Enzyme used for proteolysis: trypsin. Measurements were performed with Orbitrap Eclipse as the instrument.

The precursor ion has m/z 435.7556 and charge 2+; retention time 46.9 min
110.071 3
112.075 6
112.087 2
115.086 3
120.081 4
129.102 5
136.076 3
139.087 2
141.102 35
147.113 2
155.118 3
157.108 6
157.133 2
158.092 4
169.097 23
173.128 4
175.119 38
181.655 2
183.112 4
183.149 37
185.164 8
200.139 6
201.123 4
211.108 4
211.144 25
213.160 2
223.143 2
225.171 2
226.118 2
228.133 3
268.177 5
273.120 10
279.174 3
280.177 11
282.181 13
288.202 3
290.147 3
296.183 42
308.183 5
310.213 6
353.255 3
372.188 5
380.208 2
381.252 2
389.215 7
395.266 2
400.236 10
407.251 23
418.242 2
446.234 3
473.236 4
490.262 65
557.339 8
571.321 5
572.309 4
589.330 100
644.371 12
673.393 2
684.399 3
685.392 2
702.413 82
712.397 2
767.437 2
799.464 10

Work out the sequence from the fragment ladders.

The precursor is at m/z 435.7556, its charge is 2+, and its neutral mass is 869.497 Da.

Series: y; read from: C-terminus; start: water plus a proton (19.018):
y1 175.119: +156.101 = R
y2 290.147: +115.028 = D
y3 389.215: +99.068 = V
y4 490.262: +101.047 = T
y5 589.330: +99.068 = V
y6 702.413: +113.083 = L/I
y7 799.464: +97.051 = P
Subtract the last y ion from the whole peptide (MH+): 71.04 = A

b series, read from the N-terminus, beginning at a proton (1.007):
b2 169.097: +168.090 = possibly A + P (order not shown)
b3 282.181: +113.084 = L/I
b4 381.252: +99.071 = V

Peptide: APLVTVDR | calculated mass: 869.497 Da. These steps cannot tell L from I.

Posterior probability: 99%
Fragment matches: {"175.119": "y1", "290.147": "y2", "389.215": "y3", "490.262": "y4", "589.330": "y5", "702.413": "y6", "799.464": "y7", "400.236": "y7++", "169.097": "b2", "282.181": "b3", "381.252": "b4", "157.108": "y1-H2O", "158.092": "y1-NH3", "273.120": "y2-NH3", "372.188": "y3-NH3", "473.236": "y4-NH3", "571.321": "y5-H2O", "572.309": "y5-NH3", "684.399": "y6-H2O", "685.392": "y6-NH3", "141.102": "a2", "353.255": "a4", "173.128": "internal-VT-CO", "183.112": "internal-VT-H2O", "183.149": "internal-PL-CO", "185.164": "internal-LV-CO", "201.123": "internal-VT", "211.144": "internal-PL", "213.160": "internal-LV", "310.213": "internal-PLV", "112.087": "immonium R-NH3"}